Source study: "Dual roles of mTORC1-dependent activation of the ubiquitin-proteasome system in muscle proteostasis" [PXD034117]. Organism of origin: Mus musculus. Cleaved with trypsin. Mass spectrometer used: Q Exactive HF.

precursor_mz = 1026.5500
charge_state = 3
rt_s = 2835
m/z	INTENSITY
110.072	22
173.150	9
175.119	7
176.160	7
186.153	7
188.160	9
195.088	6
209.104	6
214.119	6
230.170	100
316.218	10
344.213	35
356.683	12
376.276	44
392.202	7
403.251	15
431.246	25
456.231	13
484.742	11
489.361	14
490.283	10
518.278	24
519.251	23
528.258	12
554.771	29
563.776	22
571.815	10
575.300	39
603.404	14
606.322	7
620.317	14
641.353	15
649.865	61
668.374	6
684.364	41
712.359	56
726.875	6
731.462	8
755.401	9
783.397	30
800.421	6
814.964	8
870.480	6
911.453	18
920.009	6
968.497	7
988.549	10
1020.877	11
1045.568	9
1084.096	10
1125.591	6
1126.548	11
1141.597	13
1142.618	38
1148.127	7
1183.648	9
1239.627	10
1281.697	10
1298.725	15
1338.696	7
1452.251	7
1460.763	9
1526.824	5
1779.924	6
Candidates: {"(+229.16)-NSSGHAQGSAIVNVLDRPGPC(+57.02)QNLK(+229.16)": 0.99}
Molecular formula: C124[13C]8H219N39[15N]2O41S
Calculated monoisotopic mass: 3076.6242 Da
Error: +1.3 ppm
Bond coverage: 22 of 24
Protein match: Titin (Ttn, A2ASS6)
Location: 19774-19798
Species: Mus musculus
Annotation:
110.07	H immonium
195.09	internal GH
209.10	internal HA
214.12	internal VN
230.17	cleaved tag
316.22	a1
344.21	b1
356.68	b5^2
376.28	y1
392.20	b6^2
403.25	a2
431.25	b2
456.23	b7^2
484.74	b8^2
489.36	y2
490.28	a3
518.28	b3
519.25	b9-H2O^2
528.26	b9^2
554.77	b10-H2O^2
563.78	b10^2
571.82	y8^2
575.30	b4
603.40	y3
620.32	b11^2
641.35	y9-NH3^2
649.87	y9^2
684.36	a5
712.36	b5
726.88	b13^2
731.46	y4
755.40	y11-NH3^2
783.40	b6
870.48	y13^2
911.45	b7
920.01	y14^2
988.55	y6
1020.88	parent-NH3^3
1045.57	y7
1084.10	y18^2
1125.59	y8-NH3
1126.55	b10
1142.62	y8
1148.13	y19^2
1183.65	y20^2
1239.63	b11
1281.70	y9-NH3
1298.73	y9
1338.70	b12
1526.82	y11
1779.92	b16